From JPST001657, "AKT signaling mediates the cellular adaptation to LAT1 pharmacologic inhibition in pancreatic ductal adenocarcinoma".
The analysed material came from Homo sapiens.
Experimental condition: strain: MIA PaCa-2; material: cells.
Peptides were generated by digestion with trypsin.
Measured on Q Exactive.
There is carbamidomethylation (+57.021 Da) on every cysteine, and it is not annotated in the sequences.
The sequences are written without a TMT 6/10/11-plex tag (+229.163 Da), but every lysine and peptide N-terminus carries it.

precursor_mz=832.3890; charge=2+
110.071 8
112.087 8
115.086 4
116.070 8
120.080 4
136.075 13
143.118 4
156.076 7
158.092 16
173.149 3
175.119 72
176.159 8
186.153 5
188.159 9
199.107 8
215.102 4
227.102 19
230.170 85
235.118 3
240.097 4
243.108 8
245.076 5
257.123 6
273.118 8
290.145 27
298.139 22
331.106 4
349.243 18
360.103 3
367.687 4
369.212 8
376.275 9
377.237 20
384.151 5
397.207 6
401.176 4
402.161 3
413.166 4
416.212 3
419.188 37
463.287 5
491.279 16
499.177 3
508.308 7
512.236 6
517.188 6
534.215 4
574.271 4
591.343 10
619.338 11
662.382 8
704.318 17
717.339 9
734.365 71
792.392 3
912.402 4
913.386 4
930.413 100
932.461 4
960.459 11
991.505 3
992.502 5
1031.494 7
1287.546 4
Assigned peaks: 175.119 y1; 290.145 y2; 419.188 y3; 534.215 y4; 704.318 y6; 930.413 y8; 1287.546 y11; 377.237 b1; 491.279 b2; 619.338 b3; 734.365 b4; 960.459 b6; 1031.494 b7; 158.092 y1-17; 273.118 y2-17; 401.176 y3-18; 402.161 y3-17; 517.188 y4-17; 912.402 y8-18; 913.386 y8-17; 717.339 b4-17; 349.243 a1; 463.287 a2; 591.343 a3; 932.461 a6; 199.107 internal-PE-28; 215.102 internal-VD; 227.102 internal-PE; 243.108 internal-NQ; 245.076 internal-DE; 298.139 internal-PEA; 360.103 internal-DED; 397.207 internal-PEAV; 413.166 internal-DPEA; 512.236 internal-PEAVD; 112.087 immonium R-17; 120.080 immonium F; 230.170 intact tag
What it could be:
#1 FNQDPEAVDEDR [very high, 99%]
PTMs: only the fixed ones
Calculated mass: 1662.7688 Da
Error: -3.2 ppm
Matched intensity: 82%
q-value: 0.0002
Protein: Arginyl-tRNA--protein transferase 1 (ATE1, O95260)
Protein positions: 453-464
Precursor neutral mass: 1662.763 Da
Residues the ladder does not order: P5-E6